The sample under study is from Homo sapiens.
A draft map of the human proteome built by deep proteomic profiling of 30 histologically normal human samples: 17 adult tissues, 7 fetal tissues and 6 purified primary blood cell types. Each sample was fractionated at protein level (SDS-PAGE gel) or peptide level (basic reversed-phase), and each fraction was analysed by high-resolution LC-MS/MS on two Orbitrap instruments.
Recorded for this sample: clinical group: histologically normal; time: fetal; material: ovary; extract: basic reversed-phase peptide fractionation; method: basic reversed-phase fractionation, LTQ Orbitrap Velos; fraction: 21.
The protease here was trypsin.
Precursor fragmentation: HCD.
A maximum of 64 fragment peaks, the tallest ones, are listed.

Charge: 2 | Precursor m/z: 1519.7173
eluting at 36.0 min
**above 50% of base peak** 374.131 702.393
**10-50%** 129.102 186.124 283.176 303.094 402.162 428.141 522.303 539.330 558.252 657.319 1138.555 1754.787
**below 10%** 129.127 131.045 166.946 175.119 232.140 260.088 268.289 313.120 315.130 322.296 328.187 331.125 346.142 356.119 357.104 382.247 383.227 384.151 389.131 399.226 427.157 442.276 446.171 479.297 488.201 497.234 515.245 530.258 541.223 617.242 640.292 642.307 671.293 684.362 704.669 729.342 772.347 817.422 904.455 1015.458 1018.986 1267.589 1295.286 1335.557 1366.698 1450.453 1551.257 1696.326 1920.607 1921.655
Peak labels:
  175.119 y1
  232.140 y2
  442.276 y4
  539.330 y5
  702.393 y6
  817.422 y7
  904.455 y8
  1138.555 y10
  1267.589 y11
  1754.787 y15
  1018.986 y18++
  131.045 b1
  303.094 b3
  374.131 b4
  558.252 b6
  657.319 b7
  772.347 b8
  522.303 y5-NH3
  356.119 b4-H2O
  427.157 b5-H2O
  530.258 a6
  186.124 internal GK
  283.176 internal PGK
  315.130 internal GDAA
  328.187 internal IVD
  346.142 internal VDM
  382.247 internal VPGK
  389.131 internal PMC[+57.0215]
  399.226 internal AIVD
  488.201 internal PMC[+57.0215]V
  617.242 internal PMC[+57.0215]VE
Sequence: [+43.0058]-SGDAAIVDMVPGKPMC[+57.0215]VESFSDYPPLGR (99%)
Monoisotopic mass: 3037.3984 Da | Precursor mass error: +7.1 ppm | Neutral mass: 3037.420 Da | Order not shown by the fragments: G2-D3, A5-I6, M9-V10, P11-K13, P14-V17, S19-F20, P25-L26